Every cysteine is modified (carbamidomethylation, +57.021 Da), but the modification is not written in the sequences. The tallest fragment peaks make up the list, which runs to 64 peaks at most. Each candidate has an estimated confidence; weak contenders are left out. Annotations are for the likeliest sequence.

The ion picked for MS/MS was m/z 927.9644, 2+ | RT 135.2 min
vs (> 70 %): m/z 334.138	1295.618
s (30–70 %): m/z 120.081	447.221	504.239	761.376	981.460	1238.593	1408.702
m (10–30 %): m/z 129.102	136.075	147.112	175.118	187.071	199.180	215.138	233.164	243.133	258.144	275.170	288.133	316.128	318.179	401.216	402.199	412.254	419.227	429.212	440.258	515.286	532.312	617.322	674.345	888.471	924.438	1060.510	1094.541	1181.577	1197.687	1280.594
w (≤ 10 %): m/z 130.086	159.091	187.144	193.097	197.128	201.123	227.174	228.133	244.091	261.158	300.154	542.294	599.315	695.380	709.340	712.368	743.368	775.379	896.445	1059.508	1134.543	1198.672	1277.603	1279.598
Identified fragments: y1 (147.112), y2 (275.170), y5 (504.239), y9 (924.438), y10 (981.460), y14 (1295.618), b2 (187.071), b3 (334.138), b4 (447.221), b6 (617.322), b7 (674.345), b8 (761.376), b11 (1094.541), b12 (1181.577), b13 (1238.593), b15 (1408.702), y1-H2O (129.102), y1-NH3 (130.086), y2-NH3 (258.144), y14-H2O (1277.603), b3-H2O (316.128), b4-H2O (429.212), b5-H2O (542.294), b6-H2O (599.315), b8-H2O (743.368), a4 (419.227), int. IL-CO (199.180), int. SL (201.123), int. IL (227.174), int. LGG (228.133), int. FI-CO (233.164), int. DQ (244.091), int. FI (261.158), int. GFI (318.179), immonium F (120.081), immonium Y (136.075)
First choice: EGFILGGSLGYSGIGGDQK
Probability: 0.99
Mods: none | Mass error: -0.9 ppm | Bonds covered: 16 of 18 | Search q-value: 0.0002

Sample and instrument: Sample conditions: organism: microbial mat metagenome (Epsilon- and Gammaproteobacteria); material: filamentous microbial biofilm; setting: shallow-water marine gas vent, about 3 m depth; extract: total protein, Laemmli buffer and urea, in-gel trypsin digest; method: label-free nanoLC-MS/MS, C18, Q Exactive HF, data-dependent acquisition. The sample was digested using trypsin.